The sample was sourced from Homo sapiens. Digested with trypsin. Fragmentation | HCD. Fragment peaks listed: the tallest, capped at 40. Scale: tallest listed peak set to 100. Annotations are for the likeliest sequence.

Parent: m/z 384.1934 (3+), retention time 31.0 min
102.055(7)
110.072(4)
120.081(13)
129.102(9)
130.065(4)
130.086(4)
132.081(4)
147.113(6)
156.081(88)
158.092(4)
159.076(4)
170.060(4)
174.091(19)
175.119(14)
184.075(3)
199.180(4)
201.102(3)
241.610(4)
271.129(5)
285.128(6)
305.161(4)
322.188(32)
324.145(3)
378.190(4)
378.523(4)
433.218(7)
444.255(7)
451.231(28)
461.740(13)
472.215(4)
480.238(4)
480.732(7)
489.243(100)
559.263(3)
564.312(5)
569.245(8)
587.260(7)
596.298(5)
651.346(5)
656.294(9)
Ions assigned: 175.119 [y1] | 322.188 [y2] | 451.231 [y3] | 564.312 [y4] | 651.346 [y5] | 461.740 [y7++] | 587.260 [b4] | 158.092 [y1-NH3] | 305.161 [y2-NH3] | 433.218 [y3-H2O] | 241.610 [b3-H2O++] | 569.245 [b4-H2O] | 285.128 [b4-H2O++] | 201.102 [a1] | 559.263 [a4] | 378.190 [prec-H2O+++] | 102.055 [E immonium] | 120.081 [F immonium] | 378.523 [prec-H2O+++ M+1]
Shortlist:
1) (+42.01)-WRDSLEFR [firm, 99%]
Mods: acetylation on the N-terminus; Formula: C52H75N15O15; Mass error: +1.4 ppm; Bonds covered: 6 of 7; Protein match: Alpha-1-antichymotrypsin (SERPINA3, P01011); Protein's organism: Homo sapiens; Neutral mass: 1149.558 Da